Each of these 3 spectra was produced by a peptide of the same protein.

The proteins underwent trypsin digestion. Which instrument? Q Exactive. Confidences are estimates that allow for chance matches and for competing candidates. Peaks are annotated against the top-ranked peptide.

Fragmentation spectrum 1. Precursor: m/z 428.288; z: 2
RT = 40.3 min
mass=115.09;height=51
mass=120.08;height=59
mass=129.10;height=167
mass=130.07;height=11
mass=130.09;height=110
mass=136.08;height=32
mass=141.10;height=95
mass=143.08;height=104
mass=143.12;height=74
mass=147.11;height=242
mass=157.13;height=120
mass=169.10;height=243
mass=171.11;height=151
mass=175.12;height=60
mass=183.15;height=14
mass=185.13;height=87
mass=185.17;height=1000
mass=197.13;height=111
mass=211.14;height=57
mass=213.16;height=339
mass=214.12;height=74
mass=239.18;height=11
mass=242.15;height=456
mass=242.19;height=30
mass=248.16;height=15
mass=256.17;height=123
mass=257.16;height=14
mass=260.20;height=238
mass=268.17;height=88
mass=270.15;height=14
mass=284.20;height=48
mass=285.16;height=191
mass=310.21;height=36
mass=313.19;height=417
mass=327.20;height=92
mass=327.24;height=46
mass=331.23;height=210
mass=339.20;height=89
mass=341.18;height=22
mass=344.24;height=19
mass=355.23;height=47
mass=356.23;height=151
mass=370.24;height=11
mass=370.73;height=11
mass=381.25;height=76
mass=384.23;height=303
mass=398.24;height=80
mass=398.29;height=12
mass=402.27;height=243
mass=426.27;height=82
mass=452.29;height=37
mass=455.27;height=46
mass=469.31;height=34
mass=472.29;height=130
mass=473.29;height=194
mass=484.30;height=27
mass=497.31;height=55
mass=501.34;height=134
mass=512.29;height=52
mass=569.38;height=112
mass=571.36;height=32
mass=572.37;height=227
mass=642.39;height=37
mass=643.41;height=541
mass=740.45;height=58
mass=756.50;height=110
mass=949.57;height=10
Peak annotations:
y1 +K	147.11
y2 +L	260.20
y3 +A	331.23
y4 +A	402.27
y5 +V	501.34
y6 +A	572.37
y7 +A	643.41
y8 +L	756.50
b2 +VL	213.16
b3 +A	284.20
b4 +A	355.23
y1-H2O	129.10
y1-NH3	130.09
y2-H2O	242.19
y8-NH3²⁺	370.24
a2	185.17
a4	327.24
internal AA-CO	115.09
internal AA	143.08
internal AV-CO	143.12
internal LA-CO	157.13
internal AV	171.11
internal LA	185.13
internal AAV	242.15
internal LAA	256.17
internal AAVA	313.19
Interpretation: VLAAVAALK, very high, 99%
Likely co-fragmented peptide: IPAVPSIR, charge 2, m/z 426.77; its peaks: y1 175.12, b2 211.14, b4 381.25, y4 472.29, y5 571.36, y6 642.39

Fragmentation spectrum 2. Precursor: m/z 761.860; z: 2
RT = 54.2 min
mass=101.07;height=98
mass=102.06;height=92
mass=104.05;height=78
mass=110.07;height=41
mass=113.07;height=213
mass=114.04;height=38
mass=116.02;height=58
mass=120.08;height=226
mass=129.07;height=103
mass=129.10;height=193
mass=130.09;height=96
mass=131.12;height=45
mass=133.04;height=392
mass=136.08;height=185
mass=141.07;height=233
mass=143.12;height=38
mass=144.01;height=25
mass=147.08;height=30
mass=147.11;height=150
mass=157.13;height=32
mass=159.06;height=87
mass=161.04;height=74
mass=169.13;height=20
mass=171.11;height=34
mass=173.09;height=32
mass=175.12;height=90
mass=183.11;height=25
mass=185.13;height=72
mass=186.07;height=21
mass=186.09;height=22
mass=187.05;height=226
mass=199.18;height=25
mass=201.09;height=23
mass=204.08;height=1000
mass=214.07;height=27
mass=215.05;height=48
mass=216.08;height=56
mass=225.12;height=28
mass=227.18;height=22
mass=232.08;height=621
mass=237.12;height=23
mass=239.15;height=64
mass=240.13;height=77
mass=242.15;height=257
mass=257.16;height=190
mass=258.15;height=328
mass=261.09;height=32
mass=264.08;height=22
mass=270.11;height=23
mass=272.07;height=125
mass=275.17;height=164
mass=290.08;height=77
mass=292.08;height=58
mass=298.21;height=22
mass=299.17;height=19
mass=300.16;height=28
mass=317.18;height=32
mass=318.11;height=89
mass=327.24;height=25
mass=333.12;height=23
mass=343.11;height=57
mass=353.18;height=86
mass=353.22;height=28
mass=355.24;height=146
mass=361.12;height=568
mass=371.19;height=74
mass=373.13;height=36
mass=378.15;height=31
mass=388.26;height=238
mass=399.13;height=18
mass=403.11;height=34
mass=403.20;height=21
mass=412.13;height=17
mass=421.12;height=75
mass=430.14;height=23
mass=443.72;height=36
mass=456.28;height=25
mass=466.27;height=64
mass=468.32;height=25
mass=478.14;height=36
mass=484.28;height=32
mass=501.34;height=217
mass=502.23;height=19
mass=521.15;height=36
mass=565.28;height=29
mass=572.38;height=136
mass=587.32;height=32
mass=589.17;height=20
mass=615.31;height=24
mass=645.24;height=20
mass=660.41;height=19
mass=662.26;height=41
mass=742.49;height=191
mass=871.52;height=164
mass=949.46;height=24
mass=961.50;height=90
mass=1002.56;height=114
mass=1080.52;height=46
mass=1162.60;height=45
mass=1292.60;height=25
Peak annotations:
y1 +K	147.11
y2 +Q	275.17
y3 +L	388.26
y4 +L	501.34
y5 +A	572.38
y7 +GL	742.49
y8 +E	871.52
y9 +M	1002.56
y10 +C[Carbamidomethyl]	1162.60
b2 +C[Carbamidomethyl]A	232.08
b3 +E	361.12
b4 +C[Carbamidomethyl]	521.15
y1-H2O	129.10
y1-NH3	130.09
y2-H2O	257.16
y2-NH3	258.15
b2-H2O	214.07
b3-H2O	343.11
a1	133.04
a2	204.08
a3	333.12
internal GL-CO	143.12
internal LA-CO	157.13
internal GL	171.11
internal AE-CO	173.09
internal LA	185.13
internal LL-CO	199.18
internal AE	201.09
internal LL	227.18
internal LQ	242.15
internal ME	261.09
internal C[Carbamidomethyl]M-CO	264.08
internal EC[Carbamidomethyl]-H2O	272.07
internal EC[Carbamidomethyl]	290.08
internal C[Carbamidomethyl]M	292.08
internal LAL	298.21
internal EGL	300.16
internal MEG	318.11
internal LLQ	355.24
internal EGLA	371.19
internal EC[Carbamidomethyl]M-H2O	403.11
internal EC[Carbamidomethyl]M	421.12
internal C[Carbamidomethyl]MEG	478.14
Imm-Q	101.07
Imm-E	102.06
Imm-M	104.05
Interpretation: C[Carbamidomethyl]AEC[Carbamidomethyl]MEGLALLQK, very high, 99%

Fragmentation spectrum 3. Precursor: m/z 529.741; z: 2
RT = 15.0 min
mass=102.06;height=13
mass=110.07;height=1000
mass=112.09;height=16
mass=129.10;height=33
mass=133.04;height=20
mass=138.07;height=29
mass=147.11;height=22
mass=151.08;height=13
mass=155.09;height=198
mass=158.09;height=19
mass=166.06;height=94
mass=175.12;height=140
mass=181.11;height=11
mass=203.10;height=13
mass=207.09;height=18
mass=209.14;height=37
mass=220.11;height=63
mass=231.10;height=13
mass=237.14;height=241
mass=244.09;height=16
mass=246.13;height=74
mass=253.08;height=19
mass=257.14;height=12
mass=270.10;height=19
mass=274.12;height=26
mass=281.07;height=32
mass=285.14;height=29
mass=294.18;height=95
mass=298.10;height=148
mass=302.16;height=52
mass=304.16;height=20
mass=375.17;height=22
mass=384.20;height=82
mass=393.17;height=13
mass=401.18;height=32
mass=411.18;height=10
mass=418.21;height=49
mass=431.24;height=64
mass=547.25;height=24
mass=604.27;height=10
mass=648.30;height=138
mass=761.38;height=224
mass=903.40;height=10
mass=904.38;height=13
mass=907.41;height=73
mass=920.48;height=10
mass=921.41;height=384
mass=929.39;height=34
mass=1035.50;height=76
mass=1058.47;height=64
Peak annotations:
y1 +R	175.12
y2 +E	304.16
y3 +N	418.21
y4 +E	547.25
y5 +T	648.30
y6 +I	761.38
y7 +C[Carbamidomethyl]	921.41
b2 +HC[Carbamidomethyl]	298.10
b3 +I	411.18
y1-NH3	158.09
y3-NH3	401.18
y7-H2O	903.40
y7-NH3	904.38
b3-H2O	393.17
a2	270.10
parent	1058.47
internal TE-CO	203.10
internal TE	231.10
internal EN	244.09
internal C[Carbamidomethyl]I-CO	246.13
internal C[Carbamidomethyl]I	274.12
internal C[Carbamidomethyl]IT	375.17
Imm-E	102.06
Imm-H	110.07
Imm-R-NH3	112.09
Imm-C(cam)	133.04
Interpretation: HC[Carbamidomethyl]ITENER, very high, 99%

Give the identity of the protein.
Galactokinase (galK, A0AA87NSD9, Treponema medium).

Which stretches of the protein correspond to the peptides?
CAECMEGLALLQK (245-257), HCITENER (290-297), VLAAVAALK (298-306).

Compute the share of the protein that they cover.
The sequence coverage is 30 of 404 residues, equal to 7%.